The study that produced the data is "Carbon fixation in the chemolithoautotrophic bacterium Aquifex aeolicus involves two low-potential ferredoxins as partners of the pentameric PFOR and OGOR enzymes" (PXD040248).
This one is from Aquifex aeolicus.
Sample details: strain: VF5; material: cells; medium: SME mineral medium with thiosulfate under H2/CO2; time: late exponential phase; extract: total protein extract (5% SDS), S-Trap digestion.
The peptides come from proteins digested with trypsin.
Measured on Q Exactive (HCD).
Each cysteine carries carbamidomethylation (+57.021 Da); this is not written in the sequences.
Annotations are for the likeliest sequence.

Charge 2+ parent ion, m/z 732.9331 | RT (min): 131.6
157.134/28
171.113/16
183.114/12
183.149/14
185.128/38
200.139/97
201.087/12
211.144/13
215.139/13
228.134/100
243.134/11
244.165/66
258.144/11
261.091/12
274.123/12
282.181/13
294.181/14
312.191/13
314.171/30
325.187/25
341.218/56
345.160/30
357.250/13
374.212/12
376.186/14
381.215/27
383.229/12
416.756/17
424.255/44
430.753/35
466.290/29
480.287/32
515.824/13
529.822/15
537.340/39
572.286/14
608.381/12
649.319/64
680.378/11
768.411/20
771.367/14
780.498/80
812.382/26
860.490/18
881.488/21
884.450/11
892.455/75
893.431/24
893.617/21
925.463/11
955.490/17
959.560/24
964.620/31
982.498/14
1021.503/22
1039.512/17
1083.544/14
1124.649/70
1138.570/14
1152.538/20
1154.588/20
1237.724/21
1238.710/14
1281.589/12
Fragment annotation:
y2 +PK 244.165
y3 +I 357.250
y7 780.498
y9 +AL 964.620
y10 +C 1124.649
y11 +I 1237.724
b2 +NL 228.134
b3 +I 341.218
b5 +CA 572.286
b8 +LPV 881.488
a2 200.139
internal ALP 282.181
internal PVQ 325.187
internal ICA 345.160
internal PVQV 424.255
internal PVQVI 537.340
Candidate: NLICALPVQVIPK, confident
Formula: C67H117N17O17S; Share of listed intensity explained: 43%; Bonds covered: 8 of 12; Taxon: Aquifex aeolicus; Measured neutral mass: 1463.852 Da
Another precursor seems to contribute: TPLAQAIYDFAQK (2+, m/z 733.39): b3 312.191, b4 383.229, y6 771.367, y7 884.450, y8 955.490, y9 1083.544, y10 1154.588